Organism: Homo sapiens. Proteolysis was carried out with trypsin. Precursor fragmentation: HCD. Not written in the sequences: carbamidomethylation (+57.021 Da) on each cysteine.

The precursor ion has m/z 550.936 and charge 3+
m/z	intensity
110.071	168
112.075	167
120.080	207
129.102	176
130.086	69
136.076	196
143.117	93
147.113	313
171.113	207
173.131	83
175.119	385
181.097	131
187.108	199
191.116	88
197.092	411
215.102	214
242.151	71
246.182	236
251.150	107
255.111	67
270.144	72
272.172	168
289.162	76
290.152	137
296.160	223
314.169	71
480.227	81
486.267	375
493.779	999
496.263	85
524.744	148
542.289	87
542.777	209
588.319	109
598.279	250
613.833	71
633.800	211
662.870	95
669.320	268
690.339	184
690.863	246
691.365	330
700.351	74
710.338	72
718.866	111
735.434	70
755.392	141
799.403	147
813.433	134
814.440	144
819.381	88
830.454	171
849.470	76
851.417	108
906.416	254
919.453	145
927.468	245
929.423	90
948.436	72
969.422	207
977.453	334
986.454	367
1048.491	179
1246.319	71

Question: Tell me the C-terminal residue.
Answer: Arginine (R)

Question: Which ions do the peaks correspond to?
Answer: 175.119 = y1 +R; 272.172 = y2 +P; 496.263 = y4 +SH; 690.339 = y6 +GH; 819.381 = y7 +E; 906.416 = y8 +S; 977.453 = y9 +A; 1048.491 = y10 +A; 524.744 = y10^2; 598.279 = y11^2 +F; 633.800 = y12^2 +A; 669.320 = y13^2 +A; 215.102 = b2 +[Acetyl]-AT; 314.169 = b3 +V; 480.227 = y9-H2O^2; 710.338 = y14-NH3^2; 197.092 = b2-H2O; 296.160 = b3-H2O; 187.108 = a2; 242.151 = internal-VAA; 110.071 = Imm-H; 120.080 = Imm-F

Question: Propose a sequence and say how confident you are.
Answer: [Acetyl]-ATVAAFAASEGHSHPR 99%

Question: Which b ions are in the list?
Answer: b2 and b3.

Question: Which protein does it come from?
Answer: Protein lin-7 homolog A (LIN7A, O14910), residues 92 to 107; number of other genes with the same peptide: 1.

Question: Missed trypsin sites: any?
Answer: No missed sites.

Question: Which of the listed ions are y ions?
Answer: y1, y2, y4, y6, y7, y8, y9, y10, y11, y12 and y13.